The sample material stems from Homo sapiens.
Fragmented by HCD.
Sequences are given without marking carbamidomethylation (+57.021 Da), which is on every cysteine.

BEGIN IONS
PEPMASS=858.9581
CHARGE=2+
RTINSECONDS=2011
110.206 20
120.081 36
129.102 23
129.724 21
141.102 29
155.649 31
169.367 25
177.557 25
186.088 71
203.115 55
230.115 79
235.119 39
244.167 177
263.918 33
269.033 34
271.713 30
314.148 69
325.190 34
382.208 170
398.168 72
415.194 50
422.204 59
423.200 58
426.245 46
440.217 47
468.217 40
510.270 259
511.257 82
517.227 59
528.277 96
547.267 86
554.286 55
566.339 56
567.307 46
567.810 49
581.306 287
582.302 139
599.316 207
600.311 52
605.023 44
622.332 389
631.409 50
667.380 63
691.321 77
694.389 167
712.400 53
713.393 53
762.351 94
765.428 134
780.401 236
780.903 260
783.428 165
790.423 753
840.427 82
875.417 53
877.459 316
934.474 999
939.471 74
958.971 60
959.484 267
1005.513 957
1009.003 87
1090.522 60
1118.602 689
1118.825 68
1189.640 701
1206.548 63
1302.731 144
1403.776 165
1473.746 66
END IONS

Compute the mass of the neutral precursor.
1715.902 Da [(m/z − 1.00728) × 2].

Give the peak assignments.
244.167 = y2, 622.332 = y6, 790.423 = y8, 877.459 = y9, 934.474 = y10, 1005.513 = y11, 1118.602 = y12, 1189.640 = y13, 1302.731 = y14, 1403.776 = y15, 186.088 = b3, 314.148 = b4, 415.194 = b5, 528.277 = b6, 599.316 = b7, 712.400 = b8, 783.428 = b9, 1473.746 = b17, 129.102 = y1-H2O, 398.168 = b5-NH3, 510.270 = b6-H2O, 511.257 = b6-NH3, 581.306 = b7-H2O, 694.389 = b8-H2O, 765.428 = b9-H2O, 230.115 = int QT, 235.119 = int HP, 547.267 = int PAPSGH

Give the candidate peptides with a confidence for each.
1) GGAQTLALAGSPAPSGHPK, probability 0.99

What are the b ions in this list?
b3, b4, b5, b6, b7, b8, b9 and b17.

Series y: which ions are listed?
y2, y6, y8, y9, y10, y11, y12, y13, y14 and y15.